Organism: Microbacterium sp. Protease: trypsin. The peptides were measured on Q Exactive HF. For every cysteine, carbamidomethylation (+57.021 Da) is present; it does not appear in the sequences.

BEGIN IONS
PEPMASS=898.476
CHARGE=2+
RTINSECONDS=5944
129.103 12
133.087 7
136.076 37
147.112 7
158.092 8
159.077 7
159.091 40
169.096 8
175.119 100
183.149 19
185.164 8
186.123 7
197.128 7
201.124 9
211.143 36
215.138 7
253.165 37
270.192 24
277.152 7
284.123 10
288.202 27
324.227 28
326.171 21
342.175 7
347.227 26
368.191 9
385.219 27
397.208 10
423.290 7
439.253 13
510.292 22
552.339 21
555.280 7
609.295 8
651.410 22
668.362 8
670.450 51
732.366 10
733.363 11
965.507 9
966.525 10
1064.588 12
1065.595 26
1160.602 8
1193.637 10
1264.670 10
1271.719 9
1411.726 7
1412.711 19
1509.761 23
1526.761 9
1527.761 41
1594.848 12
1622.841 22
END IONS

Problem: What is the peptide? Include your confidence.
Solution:
1. LRDFAEVLTNWYIR	very strong

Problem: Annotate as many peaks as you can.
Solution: y1 at 175.119, y2 at 288.202, y8 at 1064.588, y9 at 1193.637, y10 at 1264.670, y11 at 1411.726, y12 at 1526.761, b2 at 270.192, b3 at 385.219, b6 at 732.366, y1-17 at 158.092, b2-17 at 253.165, b3-17 at 368.191, int. LT-18 at 197.128, int. LT at 215.138, int. YI at 277.152, imm. Y at 136.076, imm. W at 159.091

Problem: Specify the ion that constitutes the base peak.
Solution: The signal at m/z 175.119 corresponds to y1, namely the last residue (R), charge 1+.

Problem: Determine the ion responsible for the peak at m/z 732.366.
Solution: m/z 732.366 is labelled b6, which refers to the first 6 residues (LRDFAE), charge 1+.

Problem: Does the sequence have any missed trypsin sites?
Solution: n = 1; after R2.

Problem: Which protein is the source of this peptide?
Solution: Isoleucine--tRNA ligase (ileS, A0A4Y3QMR3, Microbacterium testaceum), residues 796 to 809 (not unique: other genes encoding it, 1).